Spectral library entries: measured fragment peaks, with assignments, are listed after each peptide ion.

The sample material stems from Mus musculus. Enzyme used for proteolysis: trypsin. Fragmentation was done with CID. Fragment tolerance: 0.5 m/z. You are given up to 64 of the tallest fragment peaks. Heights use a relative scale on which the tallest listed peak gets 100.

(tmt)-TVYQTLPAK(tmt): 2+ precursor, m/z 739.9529
> 230.06 <5>
> 331.18 <11> [b1+]
> 376.16 <15> [y1+]
> 402.30 <4>
> 412.21 <4> [b2-H2O+]
> 430.20 <18> [b2+]
> 447.19 <5> [y2+]
> 544.19 <100> [y3+]
> 545.02 <11> [y3+ iso1]
> 565.18 <2> [a3+]
> 593.16 <17> [b3+]
> 594.14 <3> [b3+ iso1]
> 657.44 <24> [y4+]
> 660.64 <4>
> 681.72 <3>
> 687.56 <27>
> 688.46 <3>
> 690.78 <4>
> 693.22 <4> [a4+]
> 703.80 <2>
> 704.48 <4>
> 708.09 <4>
> 708.83 <2>
> 710.93 <4>
> 713.34 <3>
> 715.23 <4>
> 717.86 <16>
> 718.97 <3>
> 719.62 <3>
> 721.17 <23> [b4+]
> 722.00 <3> [b4+ iso1]
> 722.80 <4>
> 723.78 <3>
> 724.94 <2>
> 728.41 <3>
> 730.91 <54> [p-H2O++]
> 733.42 <4>
> 758.25 <19> [y5+]
> 759.35 <3> [y5+ iso1]
> 778.08 <3>
> 804.12 <3>
> 822.20 <28> [b5+]
> 823.11 <3> [b5+ iso1]
> 869.26 <5> [y6-NH3+]
> 886.24 <11> [y6+]
> 891.27 <4>
> 899.06 <2>
> 907.17 <6>
> 917.37 <18> [b6-H2O+]
> 919.32 <3>
> 935.44 <71> [b6+]
> 1032.05 <2>
> 1032.68 <2>
> 1049.43 <28> [y7+]
> 1050.57 <3> [y7+ iso1]
> 1103.45 <7> [b8+]
> 1148.49 <10> [y8+]
> 1249.31 <3>
> 1250.27 <3>
> 1320.54 <5>
> 1321.48 <11>
> 1322.49 <5>
> 1323.54 <7>
> 1324.53 <11>
Confidence in the match: 0.99